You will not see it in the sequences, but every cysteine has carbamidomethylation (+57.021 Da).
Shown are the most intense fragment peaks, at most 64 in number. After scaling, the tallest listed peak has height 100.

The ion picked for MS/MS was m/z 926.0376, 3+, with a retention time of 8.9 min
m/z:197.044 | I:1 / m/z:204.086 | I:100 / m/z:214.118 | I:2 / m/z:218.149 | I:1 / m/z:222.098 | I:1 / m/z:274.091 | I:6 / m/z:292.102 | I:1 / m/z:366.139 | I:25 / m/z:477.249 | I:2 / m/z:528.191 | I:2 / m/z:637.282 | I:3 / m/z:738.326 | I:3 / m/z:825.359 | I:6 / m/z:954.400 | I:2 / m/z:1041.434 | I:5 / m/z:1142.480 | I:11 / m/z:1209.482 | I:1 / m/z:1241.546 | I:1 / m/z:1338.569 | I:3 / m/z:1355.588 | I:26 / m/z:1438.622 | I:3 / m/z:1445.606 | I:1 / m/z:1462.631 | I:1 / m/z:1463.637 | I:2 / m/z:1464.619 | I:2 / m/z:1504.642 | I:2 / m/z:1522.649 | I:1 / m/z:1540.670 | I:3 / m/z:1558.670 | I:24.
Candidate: NVTSESTCCVAK plus an N-glycan near 1420 Da; its composition is open, taking the precursor as the M+1 isotope peak
Estimated probability: 90%
Peaks accounted for:
ion	m/z
y(2)	218.15
y(4)	477.25
y(5)	637.28
y(6)	738.33
y(7)	825.36
y(8)	954.40
y(9)	1041.43
y(10)	1142.48
y(11)	1241.55
b(2)	214.12
b(11)	1209.48
ox HexNAc	204.09
ox HexHexNAc	366.14
ox Hex2HexNAc	528.19
Y0	1355.59
Y1	1558.67

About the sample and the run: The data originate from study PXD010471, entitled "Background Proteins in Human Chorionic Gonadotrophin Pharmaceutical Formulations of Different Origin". Sample from Homo sapiens. Enzymatic digestion was performed using trypsin. Recorded with HCD fragmentation (instrument: Q Exactive).